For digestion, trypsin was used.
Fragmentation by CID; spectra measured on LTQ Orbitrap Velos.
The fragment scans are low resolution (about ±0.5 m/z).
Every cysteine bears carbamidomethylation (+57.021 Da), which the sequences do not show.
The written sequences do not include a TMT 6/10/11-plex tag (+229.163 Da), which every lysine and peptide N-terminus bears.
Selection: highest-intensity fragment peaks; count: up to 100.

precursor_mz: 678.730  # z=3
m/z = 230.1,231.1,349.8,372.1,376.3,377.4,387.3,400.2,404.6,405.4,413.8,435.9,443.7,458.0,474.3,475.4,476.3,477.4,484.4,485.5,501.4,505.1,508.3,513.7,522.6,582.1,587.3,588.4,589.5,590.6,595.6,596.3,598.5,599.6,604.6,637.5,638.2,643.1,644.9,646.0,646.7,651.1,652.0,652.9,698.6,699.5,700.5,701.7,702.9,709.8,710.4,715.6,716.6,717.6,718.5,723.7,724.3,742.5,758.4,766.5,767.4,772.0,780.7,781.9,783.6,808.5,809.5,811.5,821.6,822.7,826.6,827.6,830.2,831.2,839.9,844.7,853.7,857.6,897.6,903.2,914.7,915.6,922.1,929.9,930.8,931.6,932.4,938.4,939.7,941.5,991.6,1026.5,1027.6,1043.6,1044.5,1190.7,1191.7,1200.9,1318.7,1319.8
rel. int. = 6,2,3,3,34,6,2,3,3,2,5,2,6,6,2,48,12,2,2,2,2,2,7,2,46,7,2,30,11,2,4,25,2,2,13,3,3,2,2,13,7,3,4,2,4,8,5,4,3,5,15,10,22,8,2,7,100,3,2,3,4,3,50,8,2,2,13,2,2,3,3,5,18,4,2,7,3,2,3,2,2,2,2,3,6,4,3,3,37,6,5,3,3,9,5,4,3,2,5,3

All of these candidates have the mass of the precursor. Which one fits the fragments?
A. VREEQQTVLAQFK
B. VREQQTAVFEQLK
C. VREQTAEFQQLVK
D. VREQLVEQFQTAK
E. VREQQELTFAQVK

VREQTAEFQQLVK, labeled C. How many b and y ions match? 10 for A, 11 for B, 23 for C, 11 for D and 14 for E.

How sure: almost certain
Fragment ions:
* 724.3 = b10^2
* 780.7 = b11^2
* 475.4 = y2
* 522.6 = b7^2
* 376.3 = y1
* 588.4 = y3
* 596.3 = y8^2 or b8^2
* 716.6 = y4
* 830.2 = b12^2
* 476.3 = y2+i
* 589.5 = y3+i
* 1043.6 = b7
* 699.5 = y4-NH3
* 717.6 = y4+i
* 377.4 = y1+i
* 1318.7 = b9
* 991.6 = y6
* 1044.5 = b7+i
* 1190.7 = b8
* 742.5 = b4
* 853.7 = y12^2
* 1319.8 = b9+i
* 914.7 = b6